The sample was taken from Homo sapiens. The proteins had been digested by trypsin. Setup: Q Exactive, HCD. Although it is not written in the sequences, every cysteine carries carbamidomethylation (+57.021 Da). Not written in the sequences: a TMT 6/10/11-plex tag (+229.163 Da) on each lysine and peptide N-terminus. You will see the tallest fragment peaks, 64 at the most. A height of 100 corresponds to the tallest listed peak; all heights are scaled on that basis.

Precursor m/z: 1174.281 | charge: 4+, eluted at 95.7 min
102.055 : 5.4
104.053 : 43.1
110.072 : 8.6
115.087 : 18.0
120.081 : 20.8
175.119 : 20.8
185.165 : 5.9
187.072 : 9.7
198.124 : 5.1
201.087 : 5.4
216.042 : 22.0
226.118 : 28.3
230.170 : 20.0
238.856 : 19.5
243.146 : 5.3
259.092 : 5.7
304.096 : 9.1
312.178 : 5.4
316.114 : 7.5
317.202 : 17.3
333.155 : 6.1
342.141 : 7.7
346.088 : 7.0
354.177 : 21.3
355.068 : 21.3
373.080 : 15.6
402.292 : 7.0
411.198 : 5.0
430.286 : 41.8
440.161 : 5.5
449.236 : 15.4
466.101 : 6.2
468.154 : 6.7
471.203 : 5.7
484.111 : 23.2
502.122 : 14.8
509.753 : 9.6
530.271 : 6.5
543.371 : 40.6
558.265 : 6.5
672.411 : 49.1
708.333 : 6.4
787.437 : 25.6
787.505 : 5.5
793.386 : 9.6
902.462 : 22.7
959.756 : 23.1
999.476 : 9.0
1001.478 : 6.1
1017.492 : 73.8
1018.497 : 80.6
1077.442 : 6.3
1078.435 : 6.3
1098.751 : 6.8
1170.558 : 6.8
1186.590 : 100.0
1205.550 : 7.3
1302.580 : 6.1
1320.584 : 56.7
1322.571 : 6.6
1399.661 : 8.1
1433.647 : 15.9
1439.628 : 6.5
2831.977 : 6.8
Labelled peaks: 175.119 = y1; 312.178 = y2; 449.236 = y3; 793.386 = y7; 1018.497 = y10; 509.753 = y10++; 1186.590 = y12; 317.202 = b1; 430.286 = b2; 543.371 = b3; 672.411 = b4; 787.437 = b5; 902.462 = b6; 1017.492 = b7; 1205.550 = b9; 1320.584 = b10; 1001.478 = y10-NH3; 999.476 = b7-H2O; 1302.580 = b10-H2O; 402.292 = a2; 187.072 = DA internal; 198.124 = PQ-CO internal; 201.087 = AE internal; 226.118 = PQ internal; 259.092 = EE internal; 304.096 = DMG internal; 316.114 = DAE internal; 333.155 = QGF internal; 346.088 = DDD internal; 354.177 = PQQ internal; 355.068 = EY[Phospho]-H2O internal; 373.080 = EY[Phospho] internal; 411.198 = PQQG internal; 471.203 = PGAGGM internal; 484.111 = EEY[Phospho]-H2O internal; 502.122 = EEY[Phospho] internal; 558.265 = PQQGF internal; 102.055 = immonium E; 104.053 = immonium M; 110.072 = immonium H; 120.081 = immonium F; 216.042 = immonium Y(ph); 230.170 = intact tag
Match: SLLEDDDMGDLVDAEEY[Phospho]LVPQQGFFCPDPAPGAGGMVHHR (strong, 90%)
Molecular formula: C198[13C]4H303N51[15N]O69PS3; Species: Homo sapiens; Observed mass: 4693.095 Da